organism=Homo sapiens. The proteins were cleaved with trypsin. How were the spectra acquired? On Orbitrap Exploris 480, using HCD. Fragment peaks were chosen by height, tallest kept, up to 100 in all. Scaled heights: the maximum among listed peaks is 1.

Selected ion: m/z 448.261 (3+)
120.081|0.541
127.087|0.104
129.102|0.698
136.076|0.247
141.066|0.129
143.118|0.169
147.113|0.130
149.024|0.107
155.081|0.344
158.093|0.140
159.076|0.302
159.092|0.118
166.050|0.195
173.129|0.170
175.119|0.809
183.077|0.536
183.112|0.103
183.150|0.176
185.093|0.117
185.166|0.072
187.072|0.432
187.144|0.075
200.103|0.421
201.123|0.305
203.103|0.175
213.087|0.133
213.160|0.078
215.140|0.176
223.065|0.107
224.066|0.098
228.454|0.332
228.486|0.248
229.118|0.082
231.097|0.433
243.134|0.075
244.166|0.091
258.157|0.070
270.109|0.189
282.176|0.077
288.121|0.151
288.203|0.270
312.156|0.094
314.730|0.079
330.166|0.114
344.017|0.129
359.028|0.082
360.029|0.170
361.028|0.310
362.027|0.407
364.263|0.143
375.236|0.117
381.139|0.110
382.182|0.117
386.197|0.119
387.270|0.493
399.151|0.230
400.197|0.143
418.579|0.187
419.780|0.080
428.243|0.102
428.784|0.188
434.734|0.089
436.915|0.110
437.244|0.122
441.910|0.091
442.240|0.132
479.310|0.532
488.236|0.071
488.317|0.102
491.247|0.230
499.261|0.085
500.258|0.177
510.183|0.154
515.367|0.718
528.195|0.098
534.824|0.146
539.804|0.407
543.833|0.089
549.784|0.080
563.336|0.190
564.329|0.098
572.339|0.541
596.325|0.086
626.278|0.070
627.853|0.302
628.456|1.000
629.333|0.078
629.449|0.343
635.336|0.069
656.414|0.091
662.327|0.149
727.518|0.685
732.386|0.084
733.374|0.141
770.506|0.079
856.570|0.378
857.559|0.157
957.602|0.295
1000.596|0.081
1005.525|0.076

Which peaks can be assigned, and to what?
m/z 158.09: y1-17
m/z 175.12: y1
m/z 183.08: b2-17
m/z 200.10: b2
m/z 270.11: internal GET-18
m/z 288.12: internal GET
m/z 288.20: y2
m/z 312.16: internal TEV-18
m/z 314.73: y5(2+)
m/z 330.17: internal TEV
m/z 364.26: y6(2+)
m/z 387.27: y3
m/z 419.78: y7-18(2+)
m/z 428.78: y7(2+)
m/z 479.31: y8(2+)
m/z 515.37: y4
m/z 534.82: y9-18(2+)
m/z 543.83: y9(2+)
m/z 563.34: y10-18(2+)
m/z 572.34: y10(2+)
m/z 627.85: y11-17(2+)
m/z 628.46: y5
m/z 727.52: y6
m/z 856.57: y7
m/z 957.60: y8

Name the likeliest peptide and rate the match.
AQGETEVLKVIR (99%)

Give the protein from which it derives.
Ribosome biogenesis protein NSA2 homolog (NSA2, O95478), residues 126 to 137.

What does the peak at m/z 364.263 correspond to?
At m/z 364.263: y6(2+), corresponding to the last 6 residues (VLKVIR), charge 2+.

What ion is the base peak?
m/z 628.456 is labelled y5, which refers to the last 5 residues (LKVIR), charge 1+.